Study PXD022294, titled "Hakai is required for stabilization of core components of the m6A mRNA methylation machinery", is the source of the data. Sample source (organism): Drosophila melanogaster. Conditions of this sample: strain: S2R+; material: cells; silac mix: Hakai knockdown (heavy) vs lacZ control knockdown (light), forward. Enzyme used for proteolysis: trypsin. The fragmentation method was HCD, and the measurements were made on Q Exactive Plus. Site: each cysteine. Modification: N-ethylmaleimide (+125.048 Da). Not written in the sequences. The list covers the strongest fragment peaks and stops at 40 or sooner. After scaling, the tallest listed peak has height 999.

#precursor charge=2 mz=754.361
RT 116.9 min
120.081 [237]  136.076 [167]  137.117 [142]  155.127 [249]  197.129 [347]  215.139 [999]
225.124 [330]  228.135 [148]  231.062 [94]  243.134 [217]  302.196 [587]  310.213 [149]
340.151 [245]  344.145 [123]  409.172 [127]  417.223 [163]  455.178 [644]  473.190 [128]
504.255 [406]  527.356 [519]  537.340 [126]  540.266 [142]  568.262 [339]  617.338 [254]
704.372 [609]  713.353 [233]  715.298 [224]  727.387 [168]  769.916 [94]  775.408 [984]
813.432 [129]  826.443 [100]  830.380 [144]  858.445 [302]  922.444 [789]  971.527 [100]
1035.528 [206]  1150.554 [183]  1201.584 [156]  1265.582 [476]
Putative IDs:
1. ELDDLM(+15.99)ASLSDFK(+8.01) (confidence 0.99)
Modifications: oxidation on M6 and a heavy SILAC label on K13
Molecular formula: C58[13C]6H102N12[15N]2O25S
Explained intensity: 78%
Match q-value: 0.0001
Peak assignments: imm(F) (120.081); y1-H2O (137.117); y1 (155.127); a2 (215.139); b2-H2O (225.124); int DD (231.062); b2 (243.134); y2 (302.196); b3-H2O (340.151); int LDD (344.145); y3 (417.223); b4-H2O (455.178); b4 (473.190); y4 (504.255); b5-H2O (568.262); y5 (617.338); y6 (704.372); b6-H2O (715.298); y7 (775.408); y8-CH4SO (858.445); y8 (922.444); y9-CH4SO (971.527); y9 (1035.528); y10 (1150.554); y11-CH4SO (1201.584); y11 (1265.582)